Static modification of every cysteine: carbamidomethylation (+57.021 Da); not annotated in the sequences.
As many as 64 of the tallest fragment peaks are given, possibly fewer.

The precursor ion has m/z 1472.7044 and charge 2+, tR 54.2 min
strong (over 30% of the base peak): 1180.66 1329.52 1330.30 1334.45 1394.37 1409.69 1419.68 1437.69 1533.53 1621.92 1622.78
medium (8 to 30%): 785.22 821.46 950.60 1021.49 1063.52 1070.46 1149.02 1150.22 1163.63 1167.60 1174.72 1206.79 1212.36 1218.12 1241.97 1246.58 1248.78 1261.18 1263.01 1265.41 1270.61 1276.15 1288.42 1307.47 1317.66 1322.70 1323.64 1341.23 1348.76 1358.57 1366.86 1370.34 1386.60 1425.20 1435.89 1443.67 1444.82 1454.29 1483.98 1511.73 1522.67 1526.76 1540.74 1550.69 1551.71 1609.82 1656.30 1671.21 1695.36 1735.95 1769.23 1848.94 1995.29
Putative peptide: GVLACLDGYM(ox)NIALEQTEEYVNGQLK
Est. probability: 90%
Alternatives: n/a
PTMs: oxidation on M10
Calculated monoisotopic mass: 2943.3994 Da
Share of listed intensity explained: 27%
Bonds covered: 7 of 25
Measured neutral mass: 2943.394 Da
Order not fixed by the main ion series: G1-M10, N11-I12, E15-Q16, T17-E18, Y20-K26
Fragment matches: 821.46: y7 | 950.60: y8 | 1180.66: y10 | 1437.69: y12 | 1550.69: y13 | 1621.92: y14 | 1848.94: y16 | 1163.63: y10-NH3 | 1419.68: y12-H2O | 1394.37: b13 or y24^2 | 1551.71: y13 isotope | 1622.78: y14 isotope

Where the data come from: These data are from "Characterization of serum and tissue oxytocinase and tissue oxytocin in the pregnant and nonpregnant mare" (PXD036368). Species of origin: Equus caballus. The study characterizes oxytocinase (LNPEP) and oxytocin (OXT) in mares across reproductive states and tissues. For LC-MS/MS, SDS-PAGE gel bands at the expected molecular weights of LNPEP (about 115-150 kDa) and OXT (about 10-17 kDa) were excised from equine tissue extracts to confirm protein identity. The peptides result from digestion with trypsin. The spectra were recorded on Orbitrap Fusion. Fragments were measured at unit resolution, so match them within 0.5 m/z.